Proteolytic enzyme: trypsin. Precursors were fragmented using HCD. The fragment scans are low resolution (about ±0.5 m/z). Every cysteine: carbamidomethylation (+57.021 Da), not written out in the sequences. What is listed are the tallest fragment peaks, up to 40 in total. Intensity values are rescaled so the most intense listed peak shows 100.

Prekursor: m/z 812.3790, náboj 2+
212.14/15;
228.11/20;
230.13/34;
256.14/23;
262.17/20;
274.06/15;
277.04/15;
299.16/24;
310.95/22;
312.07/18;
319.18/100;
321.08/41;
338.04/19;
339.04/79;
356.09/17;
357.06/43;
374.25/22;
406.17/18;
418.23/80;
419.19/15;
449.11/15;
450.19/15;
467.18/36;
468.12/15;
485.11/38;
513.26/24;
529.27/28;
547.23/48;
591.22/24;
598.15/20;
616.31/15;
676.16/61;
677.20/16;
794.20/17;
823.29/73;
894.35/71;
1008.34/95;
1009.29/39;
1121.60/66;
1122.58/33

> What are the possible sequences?
1. EGSTQLNAFEEVGDK | confident, 99%

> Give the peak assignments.
262.17 y2
319.18 y3
418.23 y4
547.23 y5
676.16 y6
823.29 y7
894.35 y8
1008.34 y9
1121.60 y10
274.06 b3
616.31 b6
529.27 y5-H2O
256.14 b3-H2O
357.06 b4-H2O
485.11 b5-H2O
598.15 b6-H2O
419.19 y4 isotope
677.20 y6 isotope
1009.29 y9 isotope
1122.58 y10 isotope

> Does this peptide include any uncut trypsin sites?
Zero.

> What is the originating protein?
Prespore-specific transcriptional regulator RsfA (rsfA, P39650), residues 27 to 41.

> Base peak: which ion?
The ion at m/z 319.18 is y3, corresponding to the last 3 residues (GDK), charge 1+.

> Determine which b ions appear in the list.
b3 and b6.